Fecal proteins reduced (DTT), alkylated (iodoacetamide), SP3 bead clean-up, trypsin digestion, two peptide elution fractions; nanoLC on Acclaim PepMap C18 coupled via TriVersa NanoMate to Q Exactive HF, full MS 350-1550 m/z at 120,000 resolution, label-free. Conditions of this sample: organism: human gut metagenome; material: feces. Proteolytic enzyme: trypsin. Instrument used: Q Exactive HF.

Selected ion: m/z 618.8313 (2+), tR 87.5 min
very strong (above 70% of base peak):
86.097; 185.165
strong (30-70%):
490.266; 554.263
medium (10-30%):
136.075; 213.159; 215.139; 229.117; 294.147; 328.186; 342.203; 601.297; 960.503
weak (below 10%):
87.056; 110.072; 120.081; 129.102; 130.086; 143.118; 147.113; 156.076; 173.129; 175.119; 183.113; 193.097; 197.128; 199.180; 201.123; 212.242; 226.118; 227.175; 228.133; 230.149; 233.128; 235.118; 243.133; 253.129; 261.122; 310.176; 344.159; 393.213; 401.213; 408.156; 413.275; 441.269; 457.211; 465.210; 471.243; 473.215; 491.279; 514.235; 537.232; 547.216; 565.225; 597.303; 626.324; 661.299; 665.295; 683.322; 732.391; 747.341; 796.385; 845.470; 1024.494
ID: VIDLLEPYM[+15.9949]K, probability 0.99
Modifications: oxidation on M9; Theoretical neutral mass: 1235.6472 Da; Precursor error: +0.7 ppm; Bond coverage: 7 of 9; Order not fixed by the main ion series: V1-I2, L5-E6
Assignments: y1 at 147.113, y2 at 294.147, y3 at 457.211, y4 at 554.263, y6 at 796.385, y8 at 1024.494, b2 at 213.159, b3 at 328.186, b4 at 441.269, y1-H2O at 129.102, y1-NH3 at 130.086, y2-CH4SO at 230.149, y3-CH4SO at 393.213, y4-CH4SO at 490.266, y4-NH3 at 537.232, y5-H2O at 665.295, y6-CH4SO at 732.391, y7-CH4SO at 845.470, y8-CH4SO at 960.503, b3-H2O at 310.176, a2 at 185.165, a4 at 413.275, int LL-CO at 199.180, int ID-CO at 201.123, int LE-CO at 215.139, int LL at 227.175, int ID at 229.117, int PY-CO at 233.128, int LE at 243.133, int PY at 261.122, int IDL at 342.203, int PYM[+15.9949] at 408.156, int DLLE at 471.243, immonium L/I at 86.097, immonium Y at 136.075